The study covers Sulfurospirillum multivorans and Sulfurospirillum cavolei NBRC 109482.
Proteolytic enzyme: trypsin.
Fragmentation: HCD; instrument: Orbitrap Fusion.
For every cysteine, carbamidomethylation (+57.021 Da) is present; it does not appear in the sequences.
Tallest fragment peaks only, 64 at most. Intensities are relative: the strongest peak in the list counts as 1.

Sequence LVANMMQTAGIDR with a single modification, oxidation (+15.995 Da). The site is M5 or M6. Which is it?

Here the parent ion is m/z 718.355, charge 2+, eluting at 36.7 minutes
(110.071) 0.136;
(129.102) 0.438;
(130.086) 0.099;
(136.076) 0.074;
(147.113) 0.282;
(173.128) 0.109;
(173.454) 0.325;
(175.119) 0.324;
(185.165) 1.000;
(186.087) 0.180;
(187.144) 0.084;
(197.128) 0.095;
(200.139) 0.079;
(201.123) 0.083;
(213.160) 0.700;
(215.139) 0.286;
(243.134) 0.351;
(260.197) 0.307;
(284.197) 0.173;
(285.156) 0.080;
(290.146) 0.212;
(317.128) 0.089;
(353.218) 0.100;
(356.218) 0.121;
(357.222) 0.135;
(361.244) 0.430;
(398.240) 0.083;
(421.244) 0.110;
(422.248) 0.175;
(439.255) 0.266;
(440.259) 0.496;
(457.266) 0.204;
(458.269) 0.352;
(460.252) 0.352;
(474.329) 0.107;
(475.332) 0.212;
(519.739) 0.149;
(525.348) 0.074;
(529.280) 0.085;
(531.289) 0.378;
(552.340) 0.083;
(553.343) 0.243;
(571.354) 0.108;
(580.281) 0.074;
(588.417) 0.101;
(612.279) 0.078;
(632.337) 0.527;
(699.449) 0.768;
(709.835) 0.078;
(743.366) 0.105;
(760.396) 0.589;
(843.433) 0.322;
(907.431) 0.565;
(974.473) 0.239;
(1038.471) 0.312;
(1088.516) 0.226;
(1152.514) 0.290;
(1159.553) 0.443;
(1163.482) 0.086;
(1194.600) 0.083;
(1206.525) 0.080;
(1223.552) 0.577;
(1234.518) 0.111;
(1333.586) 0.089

The residue carrying it is M6: LVANMM(ox)QTAGIDR. Looking at b5 at 529.280 and y8 at 907.431, the match is with M6, not with M5.

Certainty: almost certain
What each peak is:
ion	m/z
y1	175.119
a2	185.165
int(AN)	186.087
b2	213.160
b3	284.197
int(VAN)	285.156
y2	290.146
int(ANM)	317.128
b4	398.240
y4	460.252
y9 2+	519.739
b5	529.280
y5	531.289
y11-CH4SO 2+	580.281
y11 2+	612.279
y6	632.337
y7-NH3	743.366
y7	760.396
y8-CH4SO	843.433
y8	907.431
y9-CH4SO	974.473
y9	1038.471
y10-CH4SO	1088.516
y10	1152.514
y11-CH4SO	1159.553
y11-NH3	1206.525
y11	1223.552